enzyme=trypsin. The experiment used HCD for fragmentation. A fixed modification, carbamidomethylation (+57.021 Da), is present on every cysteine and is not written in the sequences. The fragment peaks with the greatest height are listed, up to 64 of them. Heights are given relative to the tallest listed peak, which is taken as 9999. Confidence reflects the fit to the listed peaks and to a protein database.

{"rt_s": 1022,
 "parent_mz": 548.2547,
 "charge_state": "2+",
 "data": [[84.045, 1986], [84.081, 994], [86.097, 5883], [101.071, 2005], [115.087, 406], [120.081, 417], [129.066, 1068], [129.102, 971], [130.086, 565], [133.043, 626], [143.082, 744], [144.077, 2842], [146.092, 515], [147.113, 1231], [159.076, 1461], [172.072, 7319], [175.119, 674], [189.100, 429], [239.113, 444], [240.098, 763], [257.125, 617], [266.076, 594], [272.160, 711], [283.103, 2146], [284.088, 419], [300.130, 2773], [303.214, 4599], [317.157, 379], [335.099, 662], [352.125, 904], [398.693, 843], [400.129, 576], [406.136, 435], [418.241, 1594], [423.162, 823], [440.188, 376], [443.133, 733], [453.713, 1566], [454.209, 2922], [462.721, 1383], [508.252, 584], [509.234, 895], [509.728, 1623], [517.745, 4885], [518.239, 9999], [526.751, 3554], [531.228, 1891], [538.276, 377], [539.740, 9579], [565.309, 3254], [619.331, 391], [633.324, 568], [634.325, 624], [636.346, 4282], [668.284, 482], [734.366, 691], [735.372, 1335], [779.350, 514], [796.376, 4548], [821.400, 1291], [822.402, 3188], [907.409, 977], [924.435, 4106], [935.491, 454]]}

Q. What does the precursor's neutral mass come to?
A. Computed: 1094.495 Da. Method: (m/z − 1.00728) × 2.

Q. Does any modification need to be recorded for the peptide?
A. Yep: carbamylation on the N-terminus.

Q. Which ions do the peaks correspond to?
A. 84.05 (imm Q-NH3), 84.08 (imm K-NH3), 101.07 (imm Q), 120.08 (imm F), 129.10 (y1-H2O), 130.09 (y1-NH3), 133.04 (imm C(cam)), 144.08 (a1), 147.11 (y1), 172.07 (b1), 283.10 (b2-NH3), 300.13 (b2), 303.21 (y2), 398.69 (y6(2+)), 418.24 (y3), 443.13 (b3-NH3), 453.71 (y7-H2O(2+)), 454.21 (y7-NH3(2+)), 462.72 (y7(2+)), 539.74 (p-NH3(2+)), 565.31 (y4), 636.35 (y5), 779.35 (y6-NH3), 796.38 (y6), 907.41 (y7-NH3), 924.44 (y7)

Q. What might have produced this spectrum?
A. (carb)-QQCAFDRK (confidence 99%)

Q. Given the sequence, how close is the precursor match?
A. The expected m/z is 548.2536, making the error +1.9 ppm.